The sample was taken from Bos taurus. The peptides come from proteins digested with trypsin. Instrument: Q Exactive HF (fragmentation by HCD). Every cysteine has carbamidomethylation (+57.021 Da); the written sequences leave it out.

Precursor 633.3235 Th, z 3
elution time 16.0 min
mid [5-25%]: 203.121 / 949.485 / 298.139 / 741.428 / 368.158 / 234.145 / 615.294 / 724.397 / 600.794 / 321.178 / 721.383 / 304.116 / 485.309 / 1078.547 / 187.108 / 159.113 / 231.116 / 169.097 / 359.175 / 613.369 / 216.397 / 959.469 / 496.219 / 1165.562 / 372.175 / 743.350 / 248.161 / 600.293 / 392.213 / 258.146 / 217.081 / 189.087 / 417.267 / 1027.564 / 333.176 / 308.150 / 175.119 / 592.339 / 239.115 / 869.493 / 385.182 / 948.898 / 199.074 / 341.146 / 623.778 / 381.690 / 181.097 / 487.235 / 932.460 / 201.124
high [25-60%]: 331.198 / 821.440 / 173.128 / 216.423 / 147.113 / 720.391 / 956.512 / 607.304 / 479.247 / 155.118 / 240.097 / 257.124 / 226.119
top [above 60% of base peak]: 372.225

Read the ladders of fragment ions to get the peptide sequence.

Precursor record: m/z 633.3235 | charge 3+ | neutral mass 1896.949 Da.

y series, read from the C-terminus, beginning at water plus a proton (19.018):
y1 147.113: +128.095 = K
y3 372.225: +225.112 = maybe P + Q; order not shown
y4 485.309: +113.084 = L/I
y5 613.369: +128.060 = Q
y6 741.428: +128.059 = Q
y7 869.493: +128.065 = Q
y8 956.512: +87.019 = S
y9 1027.564: +71.052 = A
The gap from the last y ion to the whole peptide (MH+) is 870.39, which corresponds to residues not identified by this step

b series, read from the N-terminus, beginning at a proton (1.007):
b2 231.116: +230.109 = maybe E + T, or M + V; order not shown
b3 359.175: +128.059 = Q
b4 487.235: +128.060 = Q
b5 615.294: +128.059 = Q
b6 743.350: +128.056 = Q

The complement of y 1027.564 lies 128.05 from b 743.350: Q

These singly charged ions give only part of the sequence: [230.109 Da]QQQQQASQQQL[225.112 Da]K. Mass does not tell L from I, so L stands for either.

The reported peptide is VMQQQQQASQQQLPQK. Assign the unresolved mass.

VM weighs 230.109, for the gap of 230.109.
PQ weighs 225.111, for the gap of 225.112.
Total: 1896.948 Da calculated, 1896.949 Da from the precursor.

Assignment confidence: firm
Peak annotations: 147.113 -> y1, 203.121 -> a2, 231.116 -> b2, 258.146 -> y2-17, 359.175 -> b3, 372.225 -> y3, 385.182 -> int QQQ, 485.309 -> y4, 487.235 -> b4, 613.369 -> y5, 615.294 -> b5, 724.397 -> y6-17, 741.428 -> y6, 743.350 -> b6, 869.493 -> y7, 949.485 -> precursor(2+), 956.512 -> y8, 1027.564 -> y9
Apparently also in the isolation window: VSEQTLQSASSK [z=2] - 187.108 -> b2, 234.145 -> y2, 321.178 -> y3, 392.213 -> y4, 479.247 -> y5, 607.304 -> y6, 720.391 -> y7, 821.440 -> y8